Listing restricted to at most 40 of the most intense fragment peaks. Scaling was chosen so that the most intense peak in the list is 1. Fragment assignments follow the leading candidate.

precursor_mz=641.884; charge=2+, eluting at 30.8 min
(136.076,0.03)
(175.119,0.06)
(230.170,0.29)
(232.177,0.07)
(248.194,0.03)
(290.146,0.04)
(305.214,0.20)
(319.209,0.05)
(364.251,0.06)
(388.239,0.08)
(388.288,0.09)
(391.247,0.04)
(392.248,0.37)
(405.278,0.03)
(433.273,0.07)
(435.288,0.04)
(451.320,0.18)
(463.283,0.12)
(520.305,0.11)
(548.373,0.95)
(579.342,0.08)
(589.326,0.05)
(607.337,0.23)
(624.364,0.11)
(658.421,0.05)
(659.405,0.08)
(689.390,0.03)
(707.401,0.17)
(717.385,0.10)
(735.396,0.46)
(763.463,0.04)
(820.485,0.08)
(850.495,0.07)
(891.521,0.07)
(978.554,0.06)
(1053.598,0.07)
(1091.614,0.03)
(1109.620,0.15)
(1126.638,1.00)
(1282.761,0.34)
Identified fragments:
intact tag	305.214
a1	364.251
b1	392.248
a2	435.288
y1	451.320
b2	463.283
b3	520.305
y2	548.373
a4	579.342
b4-H2O	589.326
b4	607.337
y3-H2O	658.421
y3-NH3	659.405
a5	707.401
b5-H2O	717.385
b5	735.396
y4	763.463
y5	820.485
y6	891.521
precursor	1282.761
Candidate: [+304.2071]-SAGSQPK[+304.2071]
Probability: 0.99
Close rivals: none close
Mods: a TMTpro tag on the N-terminus and a TMTpro tag on K7; Molecular formula: C43[13C]14H97N11[15N]4O17; Share of listed intensity explained: 61%; Cleavages seen: 6 of 6; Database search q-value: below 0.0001; Source protein: Mortality factor 4-like protein 2 (Morf4l2, Q9R0Q4); Residues whose order the peaks leave open: none

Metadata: Sample organism: Mus musculus. The sample: material: chondrocytes; extract: total protein (unenriched); fraction: 06. The protease used was trypsin. The peptides were measured on Orbitrap Fusion Lumos.